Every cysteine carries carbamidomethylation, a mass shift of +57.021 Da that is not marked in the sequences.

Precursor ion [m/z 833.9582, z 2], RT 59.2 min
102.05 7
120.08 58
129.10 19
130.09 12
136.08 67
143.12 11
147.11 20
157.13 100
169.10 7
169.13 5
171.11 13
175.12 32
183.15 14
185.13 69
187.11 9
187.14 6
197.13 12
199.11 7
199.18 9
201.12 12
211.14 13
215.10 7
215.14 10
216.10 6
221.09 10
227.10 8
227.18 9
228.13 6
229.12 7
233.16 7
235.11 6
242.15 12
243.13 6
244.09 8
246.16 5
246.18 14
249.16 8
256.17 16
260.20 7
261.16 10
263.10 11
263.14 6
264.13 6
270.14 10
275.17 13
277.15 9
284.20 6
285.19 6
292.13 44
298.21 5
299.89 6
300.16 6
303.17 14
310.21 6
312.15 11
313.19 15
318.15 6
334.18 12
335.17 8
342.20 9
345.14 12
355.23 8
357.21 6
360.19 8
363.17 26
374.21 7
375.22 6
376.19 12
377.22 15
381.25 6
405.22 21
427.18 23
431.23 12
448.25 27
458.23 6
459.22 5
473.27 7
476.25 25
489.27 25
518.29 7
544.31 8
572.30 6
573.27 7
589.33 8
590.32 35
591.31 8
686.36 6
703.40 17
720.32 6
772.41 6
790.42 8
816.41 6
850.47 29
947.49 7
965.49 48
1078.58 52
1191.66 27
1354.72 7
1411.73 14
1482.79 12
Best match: AIAGYLLDFLTNEVK 0.99
Modifications: none
Chemical formula: C78H123N17O23
Precursor neutral mass: 1665.902 Da
Order not fixed by the main ion series: A1-I2
Interpreted peaks:
y(1): 147.11
y(2): 246.18
y(3): 375.22
y(4): 489.27
y(5): 590.32
y(6): 703.40
y(7): 850.47
y(8): 965.49
y(9): 1078.58
y(10): 1191.66
y(11): 1354.72
y(13): 1482.79
b(2): 185.13
b(3): 256.17
b(4): 313.19
b(5): 476.25
b(6): 589.33
y(1)-H2O: 129.10
y(1)-NH3: 130.09
y(3)-H2O: 357.21
y(5)-H2O: 572.30
y(8)-H2O: 947.49
a(2): 157.13
a(4): 285.19
a(5): 448.25
internal LT-CO: 187.14
internal LT-H2O: 197.13
internal LL-CO: 199.18
internal LD-CO: 201.12
internal LT: 215.14
internal TN: 216.10
internal GY: 221.09
internal LL: 227.18
internal LD: 229.12
internal FL-CO: 233.16
internal DF-CO: 235.11
internal IAG: 242.15
internal NE: 244.09
internal YL-CO: 249.16
internal FL: 261.16
internal DF: 263.10
internal YL: 277.15
internal AGY: 292.13
internal GYL: 334.18
internal LLD: 342.20
internal TNE: 345.14
internal LDF: 376.19
E immonium: 102.05
F immonium: 120.08
Y immonium: 136.08

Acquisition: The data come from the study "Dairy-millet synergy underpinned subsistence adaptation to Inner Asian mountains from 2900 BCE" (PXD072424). Recorded for this sample: organism: Homo sapiens; material: dental calculus; extract: EDTA demineralization, FASP tryptic digest. Enzymatic digestion was performed using trypsin. Spectra from Q Exactive HF.